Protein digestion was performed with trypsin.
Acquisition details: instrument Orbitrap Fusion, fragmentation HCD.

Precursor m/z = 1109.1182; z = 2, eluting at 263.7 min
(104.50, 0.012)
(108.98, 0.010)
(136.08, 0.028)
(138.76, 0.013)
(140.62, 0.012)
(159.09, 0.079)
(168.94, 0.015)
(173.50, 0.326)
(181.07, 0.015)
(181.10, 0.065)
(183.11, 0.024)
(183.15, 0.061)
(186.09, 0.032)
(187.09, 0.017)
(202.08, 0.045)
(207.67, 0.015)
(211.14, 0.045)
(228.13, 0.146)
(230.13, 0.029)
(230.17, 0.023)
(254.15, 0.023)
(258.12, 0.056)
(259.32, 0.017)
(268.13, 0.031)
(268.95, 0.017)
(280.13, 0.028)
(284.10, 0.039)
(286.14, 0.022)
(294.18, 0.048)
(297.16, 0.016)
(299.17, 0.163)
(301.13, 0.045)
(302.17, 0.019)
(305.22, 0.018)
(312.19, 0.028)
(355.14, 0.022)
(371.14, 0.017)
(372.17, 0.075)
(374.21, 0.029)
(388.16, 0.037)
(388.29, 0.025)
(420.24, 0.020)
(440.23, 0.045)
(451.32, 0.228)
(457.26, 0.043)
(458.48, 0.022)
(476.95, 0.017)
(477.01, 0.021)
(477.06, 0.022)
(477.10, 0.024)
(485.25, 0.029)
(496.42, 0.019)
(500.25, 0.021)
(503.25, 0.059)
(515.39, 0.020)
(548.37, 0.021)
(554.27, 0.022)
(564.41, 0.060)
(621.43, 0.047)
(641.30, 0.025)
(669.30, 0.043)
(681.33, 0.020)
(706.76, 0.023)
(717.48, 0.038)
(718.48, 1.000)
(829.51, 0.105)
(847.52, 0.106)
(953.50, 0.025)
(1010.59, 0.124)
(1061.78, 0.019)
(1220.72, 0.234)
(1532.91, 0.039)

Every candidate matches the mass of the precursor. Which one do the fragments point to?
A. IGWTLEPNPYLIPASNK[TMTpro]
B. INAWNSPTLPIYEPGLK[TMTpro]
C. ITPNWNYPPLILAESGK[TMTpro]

Answer: B, INAWNSPTLPIYEPGLK[TMTpro]. A count of matched b and y ions gives 1 for A, 10 for B and 2 for C.

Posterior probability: 0.98
Peaks accounted for: 718.48 = y4 | 1220.72 = y8 | 451.32 = y1 | 299.17 = b3 | 228.13 = b2 | 1010.59 = y6 | 847.52 = y5 | 829.51 = y5-H2O | 159.09 = immonium W | 372.17 = int. NAW | 183.15 = int. LP-CO | 564.41 = y2 | 503.25 = int. PIYE | 258.12 = int. AW | 294.18 = int. PTL-H2O | 621.43 = y3 | 301.13 = int. WN | 202.08 = int. NS | 211.14 = int. LP | 457.26 = a4 | 669.30 = b6-NH3 | 388.16 = int. WNS | 186.09 = int. NA | 268.13 = int. SPT-H2O | 374.21 = int. PIY | 230.13 = int. AW-CO | 485.25 = b4 | 136.08 = immonium Y | 312.19 = int. PTL | 286.14 = int. SPT | 305.22 = intact tag